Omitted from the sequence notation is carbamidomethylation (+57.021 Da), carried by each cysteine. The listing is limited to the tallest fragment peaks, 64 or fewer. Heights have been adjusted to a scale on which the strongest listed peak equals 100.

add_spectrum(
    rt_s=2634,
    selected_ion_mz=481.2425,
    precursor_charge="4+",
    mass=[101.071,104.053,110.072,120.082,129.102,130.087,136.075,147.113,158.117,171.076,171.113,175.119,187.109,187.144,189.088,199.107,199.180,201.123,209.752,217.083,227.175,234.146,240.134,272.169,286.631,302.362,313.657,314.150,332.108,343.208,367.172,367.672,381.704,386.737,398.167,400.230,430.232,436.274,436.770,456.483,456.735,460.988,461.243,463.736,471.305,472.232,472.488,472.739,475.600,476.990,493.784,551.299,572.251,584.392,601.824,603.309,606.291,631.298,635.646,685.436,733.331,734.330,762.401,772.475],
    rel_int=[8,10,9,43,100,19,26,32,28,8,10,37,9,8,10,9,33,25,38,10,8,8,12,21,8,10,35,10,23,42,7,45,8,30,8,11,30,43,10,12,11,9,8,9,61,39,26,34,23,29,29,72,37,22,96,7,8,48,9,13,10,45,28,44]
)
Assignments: 101.07 = a1; 104.05 = Imm-M; 175.12 = y1; 240.13 = b2-NH3; 272.17 = y2; 286.63 = b5-NH3++; 332.11 = internal TDD; 343.21 = y3; 386.74 = y7++; 436.27 = y8++; 471.31 = y4; 476.99 = prec-NH3++++; 493.78 = y9++; 551.30 = y10++; 572.25 = b5-NH3; 584.39 = y5; 601.82 = y11++; 685.44 = y6; 772.48 = y7
First choice: QKQM(ox)GMTDDVSTIKAPR - probable; QKQMGM(ox)TDDVSTIKAPR - unlikely
Molecular formula: C78H136N24O28S2 | Calculated mass: 1920.9397 Da | Error: +0.6 ppm | Explained intensity: 41% | Measured neutral mass: 1920.941 Da | Residues whose order the peaks leave open: Q1-M6

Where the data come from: The analysed material came from Homo sapiens. The sample: material: cultured breast cancer cells. Proteins were subjected to digestion with trypsin. Ion dissociation was performed by HCD.